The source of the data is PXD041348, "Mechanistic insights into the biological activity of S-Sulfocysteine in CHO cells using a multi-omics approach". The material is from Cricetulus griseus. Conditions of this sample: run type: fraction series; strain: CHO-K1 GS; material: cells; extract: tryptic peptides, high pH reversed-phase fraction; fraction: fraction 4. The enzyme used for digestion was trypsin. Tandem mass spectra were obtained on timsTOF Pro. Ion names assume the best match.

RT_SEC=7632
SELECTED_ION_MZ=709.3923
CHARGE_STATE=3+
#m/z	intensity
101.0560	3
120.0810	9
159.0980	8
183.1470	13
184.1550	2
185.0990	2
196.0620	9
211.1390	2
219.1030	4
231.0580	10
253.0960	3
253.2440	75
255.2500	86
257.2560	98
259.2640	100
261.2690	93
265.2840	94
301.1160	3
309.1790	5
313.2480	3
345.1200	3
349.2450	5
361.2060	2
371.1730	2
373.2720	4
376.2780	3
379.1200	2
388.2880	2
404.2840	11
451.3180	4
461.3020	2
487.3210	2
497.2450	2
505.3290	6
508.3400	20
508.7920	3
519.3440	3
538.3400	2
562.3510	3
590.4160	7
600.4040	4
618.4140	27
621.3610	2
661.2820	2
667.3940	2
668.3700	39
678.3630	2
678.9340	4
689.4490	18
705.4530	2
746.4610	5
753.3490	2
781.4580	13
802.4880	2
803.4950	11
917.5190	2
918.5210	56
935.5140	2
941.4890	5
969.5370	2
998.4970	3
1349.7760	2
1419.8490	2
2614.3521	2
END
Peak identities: y1 +K[TMTpro] at 451.3180 | y2 +G at 508.3400 | y3 +C[Carbamidomethyl] at 668.3700 | y4 +I at 781.4580 | y5 +C[Carbamidomethyl] at 941.4890 | y6 +G at 998.4970 | b1 +[TMTpro]-V at 404.2840 | b2 +T at 505.3290 | b3 +L at 618.4140 | b4 +A at 689.4490 | b5 +G at 746.4610 | b6 +G at 803.4950 | b7 +D at 918.5210 | b2-H2O at 487.3210 | b3-H2O at 600.4040 | a3 at 590.4160 | int(AGGD) at 301.1160
Candidates:
* [TMTpro]-VTLAGGDPLGC[Carbamidomethyl]IC[Carbamidomethyl]GK[TMTpro] (confidence 99%)
PTMs: a TMTpro tag on the N-terminus, carbamidomethylation on C11, carbamidomethylation on C13 and a TMTpro tag on K15 | Elemental formula: C79[13C]14H158N20[15N]4O27S2 | Monoisotopic mass: 2125.1521 Da | Precursor mass error: +1.4 ppm | Explained intensity: 25% | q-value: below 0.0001 | Neutral mass: 2125.155 Da | Residues the ladder does not order: P8-L9